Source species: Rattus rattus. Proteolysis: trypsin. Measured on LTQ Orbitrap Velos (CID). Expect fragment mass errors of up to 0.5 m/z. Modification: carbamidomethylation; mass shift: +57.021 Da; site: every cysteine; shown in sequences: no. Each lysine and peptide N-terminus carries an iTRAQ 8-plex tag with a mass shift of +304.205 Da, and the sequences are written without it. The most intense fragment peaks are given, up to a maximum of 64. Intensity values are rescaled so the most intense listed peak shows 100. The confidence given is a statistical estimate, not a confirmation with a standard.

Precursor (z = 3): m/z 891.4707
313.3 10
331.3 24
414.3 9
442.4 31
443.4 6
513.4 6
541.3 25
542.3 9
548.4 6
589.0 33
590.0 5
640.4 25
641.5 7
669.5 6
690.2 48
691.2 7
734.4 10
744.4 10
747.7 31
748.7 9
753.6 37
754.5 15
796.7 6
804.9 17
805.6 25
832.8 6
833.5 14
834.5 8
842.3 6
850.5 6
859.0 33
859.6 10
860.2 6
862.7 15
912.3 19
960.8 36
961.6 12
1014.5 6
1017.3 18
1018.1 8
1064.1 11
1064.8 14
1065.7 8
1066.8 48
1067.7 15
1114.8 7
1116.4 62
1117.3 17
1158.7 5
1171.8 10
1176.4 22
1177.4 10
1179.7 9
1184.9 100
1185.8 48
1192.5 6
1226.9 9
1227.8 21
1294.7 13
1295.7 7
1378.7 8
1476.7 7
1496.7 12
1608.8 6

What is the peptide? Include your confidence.
1. HVVLPVDDDSDLNVVASFDRR (99%)

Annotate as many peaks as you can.
331.3 -> y2 | 589.0 -> y10++ | 1378.7 -> y12 | 690.2 -> y12++ | 747.7 -> y13++ | 1608.8 -> y14 | 804.9 -> y14++ | 960.8 -> y17++ | 1017.3 -> y18++ | 1066.8 -> y19++ | 1116.4 -> y20++ | 442.4 -> b1 | 541.3 -> b2 | 640.4 -> b3 | 753.6 -> b4 | 1064.8 -> b7 | 1179.7 -> b8 | 1294.7 -> b9 | 1496.7 -> b11 | 805.6 -> b12++ | 1171.8 -> b19++ | 313.3 -> y2-H2O | 734.4 -> y6-NH3 | 1158.7 -> y10-H2O | 1476.7 -> y13-NH3 | 414.3 -> a1 | 513.4 -> a2 | 862.7 -> y15++ or b13++ | 912.3 -> b14++ or y16++ | 443.4 -> b1 13C | 542.3 -> b2 13C | 641.5 -> b3 13C | 754.5 -> b4 13C | 1065.7 -> b7 13C | 1295.7 -> b9 13C

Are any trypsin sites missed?
It contains 1, located after R20.

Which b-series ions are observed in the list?
b1, b2, b3, b4, b7, b8, b9, b11, b12 and b19.

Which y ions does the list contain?
y2, y10, y12, y13, y14, y17, y18, y19 and y20.

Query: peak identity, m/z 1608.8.
The peak at m/z 1608.8 belongs to y14, i.e. the last 14 residues (DDSDLNVVASFDRR), charge 1+.